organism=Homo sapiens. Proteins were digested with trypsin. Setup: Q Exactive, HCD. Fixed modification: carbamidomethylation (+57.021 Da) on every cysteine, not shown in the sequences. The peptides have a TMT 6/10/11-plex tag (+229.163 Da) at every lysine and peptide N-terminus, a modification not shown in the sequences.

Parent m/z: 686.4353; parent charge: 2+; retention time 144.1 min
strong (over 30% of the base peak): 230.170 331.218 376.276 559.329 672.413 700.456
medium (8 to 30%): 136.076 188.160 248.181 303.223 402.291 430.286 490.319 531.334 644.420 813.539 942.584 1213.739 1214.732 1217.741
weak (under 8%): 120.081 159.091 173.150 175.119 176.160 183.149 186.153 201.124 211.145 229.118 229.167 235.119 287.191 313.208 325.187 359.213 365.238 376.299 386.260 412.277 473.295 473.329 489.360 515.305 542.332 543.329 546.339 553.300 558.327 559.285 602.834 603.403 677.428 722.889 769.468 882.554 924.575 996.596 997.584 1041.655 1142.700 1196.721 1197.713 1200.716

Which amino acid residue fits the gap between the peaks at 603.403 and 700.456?
Here the gap is 97.053, a match for proline (P) with its residue mass of 97.053.

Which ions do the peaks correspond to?
y1+ = 376.276 | y2+ = 490.319 | y3+ = 603.403 | y4+ = 700.456 | y5+ = 813.539 | y6+ = 942.584 | y7+ = 1041.655 | b1+ = 331.218 | b2+ = 430.286 | b3+ = 559.329 | b4+ = 672.413 | b5+ = 769.468 | b6+ = 882.554 | b7+ = 996.596 | y2-NH3+ = 473.295 | y6-H2O+ = 924.575 | b2-H2O+ = 412.277 | a1+ = 303.223 | a2+ = 402.291 | a3+ = 531.334 | a4+ = 644.420 | precursor-H2O++ = 677.428 | LP-CO internal = 183.149 | VE-CO internal = 201.124 | LP internal = 211.145 | VE internal = 229.118 | PLN internal = 325.187 | whole tag = 230.170

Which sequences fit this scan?
TVELPLNK
Confidence: 99%

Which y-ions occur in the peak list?
y1, y2, y3, y4, y5, y6 and y7.

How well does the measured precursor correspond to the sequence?
The theoretical m/z is 686.4342, which gives an error of +1.6 ppm.

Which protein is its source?
U3 small nucleolar RNA-associated protein 14 homolog A (UTP14A, Q9BVJ6), residues 115 to 122.